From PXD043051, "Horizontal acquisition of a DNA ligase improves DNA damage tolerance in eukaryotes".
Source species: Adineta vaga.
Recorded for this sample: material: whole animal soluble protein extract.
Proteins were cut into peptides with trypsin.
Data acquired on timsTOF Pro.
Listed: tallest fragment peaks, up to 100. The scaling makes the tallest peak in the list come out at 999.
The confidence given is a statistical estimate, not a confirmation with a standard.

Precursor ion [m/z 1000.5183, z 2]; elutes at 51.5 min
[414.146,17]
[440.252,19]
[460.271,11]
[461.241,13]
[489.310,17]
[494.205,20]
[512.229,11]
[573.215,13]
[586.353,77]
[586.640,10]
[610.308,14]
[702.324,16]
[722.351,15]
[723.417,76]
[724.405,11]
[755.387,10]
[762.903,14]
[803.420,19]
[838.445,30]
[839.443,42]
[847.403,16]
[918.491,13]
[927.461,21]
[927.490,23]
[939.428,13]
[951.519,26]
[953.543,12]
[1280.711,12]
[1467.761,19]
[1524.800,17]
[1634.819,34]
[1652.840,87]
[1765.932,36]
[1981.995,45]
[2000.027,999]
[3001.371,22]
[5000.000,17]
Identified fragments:
m/z 489.310: y4
m/z 586.353: y5
m/z 723.417: y6
m/z 838.445: y7
m/z 951.519: y8
m/z 1467.761: y14
m/z 1524.800: y15
m/z 762.903: y15++
m/z 1652.840: y16
m/z 1765.932: y17
m/z 927.461: b18++
m/z 1634.819: y16-H2O
m/z 2000.027: precursor
m/z 440.252: int(PDKV)
ID: FSLQGGMGSALLDHPDKVK
Confidence: 50%
Runners-up: FSIQGGMGSALLDHPDKVK, 50%
These differ only by I and L, which have the same mass.